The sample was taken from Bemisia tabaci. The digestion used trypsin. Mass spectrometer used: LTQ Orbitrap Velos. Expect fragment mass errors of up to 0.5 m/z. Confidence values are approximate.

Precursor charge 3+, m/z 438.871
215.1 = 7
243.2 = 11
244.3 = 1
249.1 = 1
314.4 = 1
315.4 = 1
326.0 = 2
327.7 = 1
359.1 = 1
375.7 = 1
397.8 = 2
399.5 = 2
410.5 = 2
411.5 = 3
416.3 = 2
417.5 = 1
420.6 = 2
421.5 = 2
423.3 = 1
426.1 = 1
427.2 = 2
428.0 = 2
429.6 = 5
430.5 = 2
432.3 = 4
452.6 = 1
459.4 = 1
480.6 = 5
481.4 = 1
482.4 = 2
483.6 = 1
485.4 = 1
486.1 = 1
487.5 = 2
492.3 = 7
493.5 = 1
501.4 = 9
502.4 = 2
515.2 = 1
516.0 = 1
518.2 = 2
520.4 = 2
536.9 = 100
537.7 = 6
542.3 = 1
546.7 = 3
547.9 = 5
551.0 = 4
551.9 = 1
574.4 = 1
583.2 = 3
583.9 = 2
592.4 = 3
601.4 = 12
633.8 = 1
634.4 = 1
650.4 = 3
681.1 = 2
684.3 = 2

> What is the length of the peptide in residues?
11 residues in total.

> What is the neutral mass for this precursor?
1313.591 Da, i.e. (m/z − 1.00728) × 3.

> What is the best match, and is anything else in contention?
LEAMC(mmts)FDGVKR, 0.95

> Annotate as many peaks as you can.
215.1 -> a(2), 243.2 -> b(2), 501.4 -> y(8)^2, 536.9 -> y(9)^2, 601.4 -> y(10)^2